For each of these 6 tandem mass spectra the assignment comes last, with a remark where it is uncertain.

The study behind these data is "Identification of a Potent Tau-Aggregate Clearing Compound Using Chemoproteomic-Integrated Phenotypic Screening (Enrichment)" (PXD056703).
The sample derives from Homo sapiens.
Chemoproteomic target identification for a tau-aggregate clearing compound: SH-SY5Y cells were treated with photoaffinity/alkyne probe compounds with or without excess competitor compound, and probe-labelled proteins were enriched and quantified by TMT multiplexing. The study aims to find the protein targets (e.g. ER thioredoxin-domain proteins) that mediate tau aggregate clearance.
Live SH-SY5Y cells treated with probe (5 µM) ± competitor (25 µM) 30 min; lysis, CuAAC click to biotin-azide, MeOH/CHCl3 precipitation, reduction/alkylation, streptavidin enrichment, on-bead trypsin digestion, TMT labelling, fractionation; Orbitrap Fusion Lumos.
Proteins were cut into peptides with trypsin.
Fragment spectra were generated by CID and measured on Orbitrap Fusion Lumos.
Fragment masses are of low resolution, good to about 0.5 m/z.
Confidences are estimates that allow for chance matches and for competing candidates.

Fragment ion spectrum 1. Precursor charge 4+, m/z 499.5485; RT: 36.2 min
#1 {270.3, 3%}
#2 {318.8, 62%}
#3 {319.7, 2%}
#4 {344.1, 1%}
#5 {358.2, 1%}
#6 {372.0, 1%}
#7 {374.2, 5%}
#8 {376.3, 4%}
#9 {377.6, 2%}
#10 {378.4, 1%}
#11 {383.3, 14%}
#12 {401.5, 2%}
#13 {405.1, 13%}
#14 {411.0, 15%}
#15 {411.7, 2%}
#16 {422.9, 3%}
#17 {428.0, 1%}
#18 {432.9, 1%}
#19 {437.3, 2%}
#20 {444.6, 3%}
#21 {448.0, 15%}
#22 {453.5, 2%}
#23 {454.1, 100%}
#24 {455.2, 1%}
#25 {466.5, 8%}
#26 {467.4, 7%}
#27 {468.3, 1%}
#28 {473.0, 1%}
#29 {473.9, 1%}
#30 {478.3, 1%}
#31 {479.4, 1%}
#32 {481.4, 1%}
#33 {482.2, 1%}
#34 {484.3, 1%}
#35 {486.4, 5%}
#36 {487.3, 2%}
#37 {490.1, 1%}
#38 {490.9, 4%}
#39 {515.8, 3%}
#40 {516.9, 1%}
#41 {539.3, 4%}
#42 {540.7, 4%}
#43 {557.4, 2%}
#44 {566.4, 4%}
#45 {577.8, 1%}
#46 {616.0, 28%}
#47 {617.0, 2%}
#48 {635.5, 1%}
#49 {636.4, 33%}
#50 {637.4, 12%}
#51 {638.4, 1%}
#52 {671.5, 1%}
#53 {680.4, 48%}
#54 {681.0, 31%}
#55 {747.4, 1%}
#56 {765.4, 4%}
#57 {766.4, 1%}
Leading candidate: K(+229.16)K(+229.16)EGETVEPYK(+229.16)
Confidence: 0.55
Not ruled out: (+229.16)-KK(+229.16)EGETVEPYK(+229.16), probability 0.40
Protein's organism: Homo sapiens; Observed mass: 1994.165 Da
Peaks accounted for (first sequence): y2^2+ at 270.3 | y3^2+ at 318.8 | y1 at 376.3 | y4^2+ at 383.3 | b7-H2O^3+ at 405.1 | b7^3+ at 411.0 | b3^2+ at 422.9 | b8^3+ at 454.1 | b5^2+ at 515.8 | y2 at 539.3 | b6^2+ at 566.4 | b7^2+ at 616.0 | y3 at 636.4 | y3 13C at 637.4 | b8^2+ at 680.4 | y4 at 765.4 | y4 13C at 766.4

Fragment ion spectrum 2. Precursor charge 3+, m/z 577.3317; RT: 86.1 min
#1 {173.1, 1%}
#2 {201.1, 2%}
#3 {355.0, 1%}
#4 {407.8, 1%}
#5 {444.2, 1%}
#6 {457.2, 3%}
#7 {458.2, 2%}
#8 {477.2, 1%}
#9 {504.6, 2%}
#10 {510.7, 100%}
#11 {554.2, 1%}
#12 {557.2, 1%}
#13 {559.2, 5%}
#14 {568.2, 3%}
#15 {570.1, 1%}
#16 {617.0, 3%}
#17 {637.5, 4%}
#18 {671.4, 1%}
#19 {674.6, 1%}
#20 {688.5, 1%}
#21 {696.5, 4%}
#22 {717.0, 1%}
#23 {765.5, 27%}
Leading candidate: SIPSLVDGFK(+229.16)PGQR
Confidence: 0.90
Protein's organism: Homo sapiens; Observed mass: 1728.973 Da
Peaks accounted for: y4 at 457.2 | y12^3+ at 510.7 | y9^2+ at 617.0 | b10^2+ at 637.5 | y12^2+ at 765.5

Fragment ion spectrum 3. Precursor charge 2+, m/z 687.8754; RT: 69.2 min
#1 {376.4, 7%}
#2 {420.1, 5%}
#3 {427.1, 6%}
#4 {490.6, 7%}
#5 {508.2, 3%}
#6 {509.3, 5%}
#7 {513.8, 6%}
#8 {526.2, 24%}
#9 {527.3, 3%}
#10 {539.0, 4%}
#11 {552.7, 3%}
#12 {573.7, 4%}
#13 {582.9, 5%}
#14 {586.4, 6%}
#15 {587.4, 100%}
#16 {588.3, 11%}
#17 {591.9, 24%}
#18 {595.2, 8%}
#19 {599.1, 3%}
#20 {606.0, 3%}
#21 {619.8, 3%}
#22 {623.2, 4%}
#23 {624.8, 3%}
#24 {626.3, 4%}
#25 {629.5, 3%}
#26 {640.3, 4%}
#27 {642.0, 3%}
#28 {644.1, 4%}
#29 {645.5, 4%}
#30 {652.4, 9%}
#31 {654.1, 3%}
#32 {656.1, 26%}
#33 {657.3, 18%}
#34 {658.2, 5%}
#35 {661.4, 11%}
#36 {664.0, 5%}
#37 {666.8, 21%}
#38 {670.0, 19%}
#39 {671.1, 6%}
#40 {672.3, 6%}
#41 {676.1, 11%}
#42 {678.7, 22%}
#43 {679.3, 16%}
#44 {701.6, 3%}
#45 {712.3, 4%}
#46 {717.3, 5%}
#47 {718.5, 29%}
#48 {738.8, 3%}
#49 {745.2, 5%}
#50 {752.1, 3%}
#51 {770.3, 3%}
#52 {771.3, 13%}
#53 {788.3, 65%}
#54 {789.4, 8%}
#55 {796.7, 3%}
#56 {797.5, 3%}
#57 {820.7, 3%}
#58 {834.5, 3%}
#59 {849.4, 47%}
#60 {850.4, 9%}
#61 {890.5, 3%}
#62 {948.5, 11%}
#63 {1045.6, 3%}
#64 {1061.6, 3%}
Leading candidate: GQQLVMMPNK(+229.16)
Confidence: 0.99
Observed mass: 1373.736 Da
Peaks accounted for: y1 at 376.4 | b4 at 427.1 | b5-H2O at 508.2 | b5-NH3 at 509.3 | b5 at 526.2 | b5 13C at 527.3 | y3 at 587.4 | y3 13C at 588.3 | b6-NH3 at 640.3 | b6 at 657.3 | b6 13C at 658.2 | prec-H2O^2+ at 678.7 | y4 at 718.5 | b7-H2O at 770.3 | b7-NH3 at 771.3 | b7 at 788.3 | b7 13C at 789.4 | y5 at 849.4 | y5 13C at 850.4 | y6 at 948.5 | y7 at 1061.6

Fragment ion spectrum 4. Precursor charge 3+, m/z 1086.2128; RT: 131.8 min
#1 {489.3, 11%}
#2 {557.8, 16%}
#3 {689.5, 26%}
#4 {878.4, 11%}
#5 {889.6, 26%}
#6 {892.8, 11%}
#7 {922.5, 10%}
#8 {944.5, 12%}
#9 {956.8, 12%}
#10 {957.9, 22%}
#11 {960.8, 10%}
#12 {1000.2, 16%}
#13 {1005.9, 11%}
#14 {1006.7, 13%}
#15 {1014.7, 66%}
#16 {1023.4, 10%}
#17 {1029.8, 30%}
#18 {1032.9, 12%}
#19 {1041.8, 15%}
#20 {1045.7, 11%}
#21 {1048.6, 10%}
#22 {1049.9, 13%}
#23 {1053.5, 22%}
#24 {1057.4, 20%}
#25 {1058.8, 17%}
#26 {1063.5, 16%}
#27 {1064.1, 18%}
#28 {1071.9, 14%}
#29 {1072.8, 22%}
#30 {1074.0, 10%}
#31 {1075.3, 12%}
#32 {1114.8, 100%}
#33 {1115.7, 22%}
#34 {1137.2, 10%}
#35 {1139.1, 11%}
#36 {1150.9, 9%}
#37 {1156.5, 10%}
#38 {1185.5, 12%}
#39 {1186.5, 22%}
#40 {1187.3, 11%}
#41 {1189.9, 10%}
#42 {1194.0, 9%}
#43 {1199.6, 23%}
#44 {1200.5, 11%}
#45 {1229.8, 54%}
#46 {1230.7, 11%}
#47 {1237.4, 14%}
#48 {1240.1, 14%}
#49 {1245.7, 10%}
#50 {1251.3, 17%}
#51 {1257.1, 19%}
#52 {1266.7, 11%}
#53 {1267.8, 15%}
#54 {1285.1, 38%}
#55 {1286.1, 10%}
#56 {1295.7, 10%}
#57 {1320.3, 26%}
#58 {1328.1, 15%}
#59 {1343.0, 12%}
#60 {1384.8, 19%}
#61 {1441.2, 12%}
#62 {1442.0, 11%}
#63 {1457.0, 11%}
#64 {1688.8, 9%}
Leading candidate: TDREYQEYNPYEVLNLDPGATVAEIK(+229.16)
Confidence: 0.90
Protein's organism: Homo sapiens; Observed mass: 3255.617 Da
Peaks accounted for: y2 at 489.3 | y4 at 689.5 | y6 at 889.6 | b7 at 922.5 | b15^2+ at 957.9 | y7 at 960.8 | b16^2+ at 1014.7 | y17^2+ at 1029.8 | b17^2+ at 1071.9 | y9 at 1114.8 | y9 13C at 1115.7 | b9 at 1199.6 | b9 13C at 1200.5 | y10 at 1229.8 | y10 13C at 1230.7 | b22^2+ at 1285.1 | b23^2+ at 1320.3 | b24^2+ at 1384.8 | b25^2+ at 1441.2 | y12 at 1457.0

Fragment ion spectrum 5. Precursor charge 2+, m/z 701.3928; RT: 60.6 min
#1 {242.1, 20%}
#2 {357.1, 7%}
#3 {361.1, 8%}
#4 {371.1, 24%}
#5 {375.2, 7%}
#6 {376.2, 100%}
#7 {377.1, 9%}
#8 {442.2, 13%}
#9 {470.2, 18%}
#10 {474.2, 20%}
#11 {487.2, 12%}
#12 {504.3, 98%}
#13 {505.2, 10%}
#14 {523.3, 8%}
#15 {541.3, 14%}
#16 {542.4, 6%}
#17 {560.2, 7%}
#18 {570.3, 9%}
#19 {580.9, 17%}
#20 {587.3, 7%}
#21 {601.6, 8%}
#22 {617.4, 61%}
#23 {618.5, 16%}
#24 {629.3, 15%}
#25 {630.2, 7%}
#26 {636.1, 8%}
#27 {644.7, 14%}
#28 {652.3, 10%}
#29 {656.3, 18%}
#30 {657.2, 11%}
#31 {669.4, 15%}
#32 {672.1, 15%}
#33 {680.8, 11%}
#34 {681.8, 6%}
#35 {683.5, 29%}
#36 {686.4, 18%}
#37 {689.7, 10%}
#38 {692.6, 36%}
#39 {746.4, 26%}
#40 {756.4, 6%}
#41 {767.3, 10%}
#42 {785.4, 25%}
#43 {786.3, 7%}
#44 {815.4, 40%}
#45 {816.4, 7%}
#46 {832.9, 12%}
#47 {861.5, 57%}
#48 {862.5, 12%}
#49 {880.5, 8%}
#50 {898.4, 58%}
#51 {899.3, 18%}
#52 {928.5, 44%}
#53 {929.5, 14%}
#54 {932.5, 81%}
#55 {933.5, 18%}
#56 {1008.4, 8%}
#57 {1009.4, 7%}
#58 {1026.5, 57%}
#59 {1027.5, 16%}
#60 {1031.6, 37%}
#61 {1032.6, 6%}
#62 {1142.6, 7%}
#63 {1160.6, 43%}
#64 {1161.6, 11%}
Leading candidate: IQEVADELQK(+229.16)
Confidence: 0.99
Protein's organism: Homo sapiens; Observed mass: 1400.771 Da
Peaks accounted for: b2 at 242.1 | b3 at 371.1 | y1 at 376.2 | y1 13C at 377.1 | a4 at 442.2 | b4 at 470.2 | y2-NH3 at 487.2 | y2 at 504.3 | y2 13C at 505.2 | b5-H2O at 523.3 | b5 at 541.3 | b5 13C at 542.4 | y8^2+ at 580.9 | y3 at 617.4 | y3 13C at 618.5 | b6 at 656.3 | prec-H2O^2+ at 692.6 | y4 at 746.4 | b7-H2O at 767.3 | b7 at 785.4 | b7 13C at 786.3 | y5 at 861.5 | y5 13C at 862.5 | b8-H2O at 880.5 | b8 at 898.4 | b8 13C at 899.3 | y6 at 932.5 | y6 13C at 933.5 | b9-H2O at 1008.4 | b9 at 1026.5 | b9 13C at 1027.5 | y7 at 1031.6 | y7 13C at 1032.6 | y8-H2O at 1142.6 | y8 at 1160.6 | y8 13C at 1161.6

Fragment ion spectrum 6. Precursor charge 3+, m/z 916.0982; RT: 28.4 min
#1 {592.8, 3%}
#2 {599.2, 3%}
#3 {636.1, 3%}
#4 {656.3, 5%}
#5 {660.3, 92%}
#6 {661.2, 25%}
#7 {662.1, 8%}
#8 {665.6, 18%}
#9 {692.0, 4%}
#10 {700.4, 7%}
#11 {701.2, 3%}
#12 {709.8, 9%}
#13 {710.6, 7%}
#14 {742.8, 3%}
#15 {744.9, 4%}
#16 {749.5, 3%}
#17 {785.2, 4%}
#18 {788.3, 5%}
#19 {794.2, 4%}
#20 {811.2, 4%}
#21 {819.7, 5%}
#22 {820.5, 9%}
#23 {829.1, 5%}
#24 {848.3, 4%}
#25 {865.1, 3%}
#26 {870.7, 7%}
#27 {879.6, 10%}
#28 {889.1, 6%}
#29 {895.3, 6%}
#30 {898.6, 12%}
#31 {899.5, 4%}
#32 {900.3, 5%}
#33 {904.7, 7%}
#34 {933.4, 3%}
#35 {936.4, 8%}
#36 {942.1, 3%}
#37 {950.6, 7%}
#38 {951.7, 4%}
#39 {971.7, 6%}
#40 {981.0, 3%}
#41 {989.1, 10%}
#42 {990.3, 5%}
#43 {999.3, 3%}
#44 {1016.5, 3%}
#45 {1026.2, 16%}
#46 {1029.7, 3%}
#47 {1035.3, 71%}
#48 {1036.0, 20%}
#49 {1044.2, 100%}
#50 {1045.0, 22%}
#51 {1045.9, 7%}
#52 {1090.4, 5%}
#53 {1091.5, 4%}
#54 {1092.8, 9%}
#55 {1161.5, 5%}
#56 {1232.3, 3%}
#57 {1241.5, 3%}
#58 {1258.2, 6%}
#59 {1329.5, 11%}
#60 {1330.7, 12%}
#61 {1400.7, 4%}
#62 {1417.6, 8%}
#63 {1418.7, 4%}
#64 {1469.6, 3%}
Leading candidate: K(+229.16)SEDGTPAEDGTPAATGGSQPPSM(+15.99)GR
Confidence: 0.65
Not ruled out: (+229.16)-KSEDGTPAEDGTPAATGGSQPPSM(+15.99)GR, probability 0.25
Protein's organism: Homo sapiens; Observed mass: 2745.273 Da
Peaks accounted for (first sequence): y6 at 660.3 | y6 13C at 661.2 | y14^2+ at 665.6 | b12^2+ at 709.8 | y7 at 788.3 | b15^2+ at 829.1 | b16^2+ at 879.6 | b18^2+ at 936.4 | y20^2+ at 950.6 | y10 at 989.1 | b20-H2O^2+ or b20-NH3^2+ at 1035.3 | b20^2+ at 1044.2 | y11 at 1090.4 | y11 13C at 1091.5 | b21^2+ at 1092.8 | y12 at 1161.5 | b10-H2O at 1241.5 | b24^2+ at 1258.2 | y14 at 1329.5 | b12 at 1417.6 | b12 13C at 1418.7